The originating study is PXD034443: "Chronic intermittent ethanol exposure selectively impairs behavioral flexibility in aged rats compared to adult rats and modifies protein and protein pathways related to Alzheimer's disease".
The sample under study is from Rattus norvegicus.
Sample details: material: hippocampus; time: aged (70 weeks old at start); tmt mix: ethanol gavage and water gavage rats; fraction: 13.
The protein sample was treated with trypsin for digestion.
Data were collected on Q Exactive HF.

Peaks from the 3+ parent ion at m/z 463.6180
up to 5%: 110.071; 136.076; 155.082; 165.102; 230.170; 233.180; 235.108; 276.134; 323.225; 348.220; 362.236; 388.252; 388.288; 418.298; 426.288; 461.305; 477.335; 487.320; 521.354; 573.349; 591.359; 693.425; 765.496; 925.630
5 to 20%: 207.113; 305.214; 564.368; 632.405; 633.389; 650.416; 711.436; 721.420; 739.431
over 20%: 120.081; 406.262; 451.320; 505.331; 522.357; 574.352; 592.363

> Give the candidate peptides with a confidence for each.
[TMTpro]-TVSFQAK[TMTpro], 99%

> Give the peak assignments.
451.320: y1; 522.357: y2; 650.416: y3; 406.262: b1; 505.331: b2; 592.363: b3; 739.431: b4; 632.405: y3-H2O; 633.389: y3-NH3; 487.320: b2-H2O; 574.352: b3-H2O; 721.420: b4-H2O; 477.335: a2; 564.368: a3; 711.436: a4; 207.113: SF-CO internal; 235.108: SF internal; 276.134: FQ internal; 120.081: immonium F; 305.214: intact tag